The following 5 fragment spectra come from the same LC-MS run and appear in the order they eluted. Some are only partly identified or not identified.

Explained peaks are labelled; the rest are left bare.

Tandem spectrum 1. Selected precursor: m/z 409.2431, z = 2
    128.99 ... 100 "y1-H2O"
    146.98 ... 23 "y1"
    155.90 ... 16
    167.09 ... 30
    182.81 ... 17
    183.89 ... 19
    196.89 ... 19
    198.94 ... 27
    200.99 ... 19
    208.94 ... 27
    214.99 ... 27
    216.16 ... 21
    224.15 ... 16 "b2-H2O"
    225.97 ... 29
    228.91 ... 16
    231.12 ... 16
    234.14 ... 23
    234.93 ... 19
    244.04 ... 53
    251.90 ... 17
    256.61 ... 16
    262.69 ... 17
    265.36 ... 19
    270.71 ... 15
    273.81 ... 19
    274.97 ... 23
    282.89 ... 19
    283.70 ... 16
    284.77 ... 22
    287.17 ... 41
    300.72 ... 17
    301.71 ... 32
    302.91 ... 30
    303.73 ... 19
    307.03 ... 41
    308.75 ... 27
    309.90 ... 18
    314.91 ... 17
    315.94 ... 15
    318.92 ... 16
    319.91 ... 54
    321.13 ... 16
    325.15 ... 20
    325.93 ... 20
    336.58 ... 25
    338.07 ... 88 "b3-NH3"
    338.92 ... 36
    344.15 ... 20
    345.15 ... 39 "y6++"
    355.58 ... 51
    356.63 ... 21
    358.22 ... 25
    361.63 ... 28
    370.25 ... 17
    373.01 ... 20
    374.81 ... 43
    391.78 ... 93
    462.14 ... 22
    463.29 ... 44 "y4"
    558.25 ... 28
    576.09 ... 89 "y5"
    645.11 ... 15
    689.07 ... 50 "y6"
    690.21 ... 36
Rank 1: QLISQTK
Posterior probability: 30%
Other possibilities: KLSNDLK (15%)
The evidence is split between these peptides.

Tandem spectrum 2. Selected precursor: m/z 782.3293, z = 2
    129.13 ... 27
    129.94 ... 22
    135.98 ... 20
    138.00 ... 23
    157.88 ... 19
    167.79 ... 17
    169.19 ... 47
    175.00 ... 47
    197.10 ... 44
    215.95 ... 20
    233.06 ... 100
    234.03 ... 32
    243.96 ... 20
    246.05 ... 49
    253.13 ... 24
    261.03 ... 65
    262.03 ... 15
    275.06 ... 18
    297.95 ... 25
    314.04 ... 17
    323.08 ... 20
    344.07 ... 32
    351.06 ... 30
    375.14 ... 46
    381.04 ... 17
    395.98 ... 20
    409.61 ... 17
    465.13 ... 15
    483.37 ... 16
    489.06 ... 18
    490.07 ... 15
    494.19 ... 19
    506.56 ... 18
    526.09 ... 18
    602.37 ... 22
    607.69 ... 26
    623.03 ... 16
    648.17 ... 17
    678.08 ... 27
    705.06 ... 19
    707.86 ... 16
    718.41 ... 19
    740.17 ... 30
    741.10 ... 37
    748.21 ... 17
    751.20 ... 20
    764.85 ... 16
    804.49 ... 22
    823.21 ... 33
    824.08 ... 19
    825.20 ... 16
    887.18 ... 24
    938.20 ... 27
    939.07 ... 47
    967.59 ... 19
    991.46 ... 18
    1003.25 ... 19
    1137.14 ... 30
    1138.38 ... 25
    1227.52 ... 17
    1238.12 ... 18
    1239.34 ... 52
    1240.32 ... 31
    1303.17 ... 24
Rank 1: no peptide assigned

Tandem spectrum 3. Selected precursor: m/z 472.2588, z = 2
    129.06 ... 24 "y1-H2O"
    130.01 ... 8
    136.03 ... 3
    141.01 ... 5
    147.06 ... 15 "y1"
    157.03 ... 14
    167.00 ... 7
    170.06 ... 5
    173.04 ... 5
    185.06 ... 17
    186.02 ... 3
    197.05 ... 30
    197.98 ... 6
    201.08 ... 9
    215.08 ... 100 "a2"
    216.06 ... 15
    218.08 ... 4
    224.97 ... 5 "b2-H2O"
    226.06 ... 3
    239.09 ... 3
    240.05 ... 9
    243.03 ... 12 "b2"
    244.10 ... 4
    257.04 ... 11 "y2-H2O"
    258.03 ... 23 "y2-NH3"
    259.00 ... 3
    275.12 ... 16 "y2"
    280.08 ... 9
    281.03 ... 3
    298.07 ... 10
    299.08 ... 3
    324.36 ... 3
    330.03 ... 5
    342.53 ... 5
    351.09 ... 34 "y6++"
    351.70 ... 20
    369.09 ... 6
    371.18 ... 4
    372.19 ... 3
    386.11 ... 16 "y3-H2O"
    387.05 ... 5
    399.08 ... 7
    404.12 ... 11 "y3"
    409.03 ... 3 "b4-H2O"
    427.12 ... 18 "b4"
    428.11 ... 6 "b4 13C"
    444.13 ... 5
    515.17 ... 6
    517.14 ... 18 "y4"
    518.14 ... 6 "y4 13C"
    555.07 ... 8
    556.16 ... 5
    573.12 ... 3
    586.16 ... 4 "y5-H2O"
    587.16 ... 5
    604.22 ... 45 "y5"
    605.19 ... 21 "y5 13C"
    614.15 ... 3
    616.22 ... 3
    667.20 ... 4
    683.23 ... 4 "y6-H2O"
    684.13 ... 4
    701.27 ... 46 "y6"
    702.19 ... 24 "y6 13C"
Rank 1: ELPSLEQK
Posterior probability: 95%
Other possibilities: none in contention
Mods: none
Calculated mass: 942.5022 Da
Explained intensity: 62%

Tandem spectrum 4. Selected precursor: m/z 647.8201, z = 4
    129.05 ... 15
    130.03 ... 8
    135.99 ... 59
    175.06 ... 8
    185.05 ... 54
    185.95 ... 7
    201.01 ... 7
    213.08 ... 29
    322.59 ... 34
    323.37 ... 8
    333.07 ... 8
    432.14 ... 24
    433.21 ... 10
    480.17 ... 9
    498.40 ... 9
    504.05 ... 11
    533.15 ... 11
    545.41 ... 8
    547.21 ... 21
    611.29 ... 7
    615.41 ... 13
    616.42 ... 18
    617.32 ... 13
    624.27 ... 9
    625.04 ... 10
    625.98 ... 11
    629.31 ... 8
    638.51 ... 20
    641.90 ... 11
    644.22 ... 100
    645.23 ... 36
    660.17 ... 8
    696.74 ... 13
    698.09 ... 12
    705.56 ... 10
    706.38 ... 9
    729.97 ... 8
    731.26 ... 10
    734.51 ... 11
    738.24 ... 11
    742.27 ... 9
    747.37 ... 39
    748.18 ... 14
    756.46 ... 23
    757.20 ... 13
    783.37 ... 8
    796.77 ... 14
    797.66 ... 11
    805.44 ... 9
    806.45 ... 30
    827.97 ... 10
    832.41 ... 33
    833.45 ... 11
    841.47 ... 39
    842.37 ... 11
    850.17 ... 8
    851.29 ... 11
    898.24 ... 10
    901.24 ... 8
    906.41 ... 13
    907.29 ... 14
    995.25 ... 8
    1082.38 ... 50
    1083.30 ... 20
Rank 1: unassigned

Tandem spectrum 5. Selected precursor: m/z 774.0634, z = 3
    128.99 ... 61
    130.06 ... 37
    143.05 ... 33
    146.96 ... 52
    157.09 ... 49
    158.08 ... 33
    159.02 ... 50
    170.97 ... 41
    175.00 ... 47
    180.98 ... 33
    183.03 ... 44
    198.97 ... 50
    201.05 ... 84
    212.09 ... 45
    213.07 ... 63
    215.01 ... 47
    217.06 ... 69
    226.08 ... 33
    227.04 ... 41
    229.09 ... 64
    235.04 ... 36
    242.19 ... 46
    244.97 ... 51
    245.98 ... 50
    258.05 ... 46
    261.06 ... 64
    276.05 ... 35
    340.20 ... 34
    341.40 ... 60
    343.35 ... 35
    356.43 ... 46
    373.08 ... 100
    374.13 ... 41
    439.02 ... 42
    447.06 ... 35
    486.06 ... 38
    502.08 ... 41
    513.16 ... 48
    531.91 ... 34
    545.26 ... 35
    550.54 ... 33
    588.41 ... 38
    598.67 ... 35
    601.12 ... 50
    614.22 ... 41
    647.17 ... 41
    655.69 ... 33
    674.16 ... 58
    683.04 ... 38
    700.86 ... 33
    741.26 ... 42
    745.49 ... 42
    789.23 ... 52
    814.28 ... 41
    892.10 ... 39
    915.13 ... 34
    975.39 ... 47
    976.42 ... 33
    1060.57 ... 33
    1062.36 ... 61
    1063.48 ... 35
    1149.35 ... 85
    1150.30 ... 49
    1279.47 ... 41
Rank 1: unassigned

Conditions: The biological source of the sample is Homo sapiens. Conditions of this sample: run type: fraction series; material: subcutaneous adipose tissue; fraction: gel slice 1. The protein sample was treated with trypsin for digestion. Data acquired on Orbitrap Fusion Lumos. MS2 resolution: low (0.5 m/z tolerance).